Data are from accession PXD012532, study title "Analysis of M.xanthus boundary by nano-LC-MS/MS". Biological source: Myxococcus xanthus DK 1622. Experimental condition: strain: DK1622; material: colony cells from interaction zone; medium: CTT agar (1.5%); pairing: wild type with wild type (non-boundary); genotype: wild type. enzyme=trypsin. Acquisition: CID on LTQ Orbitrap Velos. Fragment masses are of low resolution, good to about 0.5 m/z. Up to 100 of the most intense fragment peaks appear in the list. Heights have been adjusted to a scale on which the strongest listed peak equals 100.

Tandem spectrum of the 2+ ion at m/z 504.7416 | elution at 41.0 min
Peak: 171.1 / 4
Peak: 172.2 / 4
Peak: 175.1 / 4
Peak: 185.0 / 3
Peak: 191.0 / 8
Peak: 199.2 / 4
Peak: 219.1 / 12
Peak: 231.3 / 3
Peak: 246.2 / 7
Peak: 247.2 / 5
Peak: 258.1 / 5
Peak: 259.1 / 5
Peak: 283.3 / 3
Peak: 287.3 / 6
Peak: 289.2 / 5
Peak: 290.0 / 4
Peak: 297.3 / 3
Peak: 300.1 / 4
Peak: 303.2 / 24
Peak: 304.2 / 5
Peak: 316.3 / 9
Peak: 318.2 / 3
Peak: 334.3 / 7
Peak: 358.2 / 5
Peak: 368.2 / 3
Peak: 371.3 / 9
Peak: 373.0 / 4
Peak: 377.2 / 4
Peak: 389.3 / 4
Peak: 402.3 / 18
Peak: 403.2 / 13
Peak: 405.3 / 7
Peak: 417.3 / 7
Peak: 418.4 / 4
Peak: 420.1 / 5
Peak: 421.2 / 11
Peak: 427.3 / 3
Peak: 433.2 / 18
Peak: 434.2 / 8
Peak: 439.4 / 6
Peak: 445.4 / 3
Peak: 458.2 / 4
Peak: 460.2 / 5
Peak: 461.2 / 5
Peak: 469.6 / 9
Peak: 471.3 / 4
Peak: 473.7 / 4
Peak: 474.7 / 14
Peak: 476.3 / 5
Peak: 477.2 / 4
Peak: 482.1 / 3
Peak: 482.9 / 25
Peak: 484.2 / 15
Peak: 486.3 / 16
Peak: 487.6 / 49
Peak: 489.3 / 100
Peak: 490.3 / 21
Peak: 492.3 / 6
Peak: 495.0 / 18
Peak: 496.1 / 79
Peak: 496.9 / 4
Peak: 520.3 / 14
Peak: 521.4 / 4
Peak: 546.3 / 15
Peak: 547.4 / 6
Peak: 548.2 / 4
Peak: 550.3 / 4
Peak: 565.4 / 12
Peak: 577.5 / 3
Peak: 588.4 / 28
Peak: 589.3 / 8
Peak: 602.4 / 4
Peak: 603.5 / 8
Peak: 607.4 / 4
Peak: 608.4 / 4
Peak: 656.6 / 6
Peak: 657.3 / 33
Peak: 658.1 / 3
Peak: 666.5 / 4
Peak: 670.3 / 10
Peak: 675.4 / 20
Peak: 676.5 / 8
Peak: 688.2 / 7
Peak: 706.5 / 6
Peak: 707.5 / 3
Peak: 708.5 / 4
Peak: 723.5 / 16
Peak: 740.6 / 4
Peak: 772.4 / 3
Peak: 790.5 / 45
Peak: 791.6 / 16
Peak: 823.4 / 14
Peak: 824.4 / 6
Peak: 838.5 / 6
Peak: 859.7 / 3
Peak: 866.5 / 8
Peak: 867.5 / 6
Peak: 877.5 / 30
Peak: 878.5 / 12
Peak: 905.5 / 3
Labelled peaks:
y1+: 175.1
y2+: 246.2
y3+: 303.2
y4+: 402.3
y5+: 489.3
y6+: 588.4
y7+: 675.4
y8+: 790.5
y9+: 877.5
b2+: 219.1
b4+: 421.2
b5+: 520.3
b6+: 607.4
y5-H2O+: 471.3
y8-H2O+: 772.4
a2+: 191.0
precursor-H2O++: 496.1
y5+ iso1: 490.3
b5+ iso1: 521.4
y6+ iso1: 589.3
y7+ iso1: 676.5
y8+ iso1: 791.6
y9+ iso1: 878.5
Leading candidate: MSDSVSVGAR (prob. 0.99)
Calculated monoisotopic mass: 1007.4706 Da; Precursor error: -1.9 ppm; Backbone bonds with an ion: 9 of 9; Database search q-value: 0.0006; Species: Myxococcus xanthus; Termini: one end was not made by the enzyme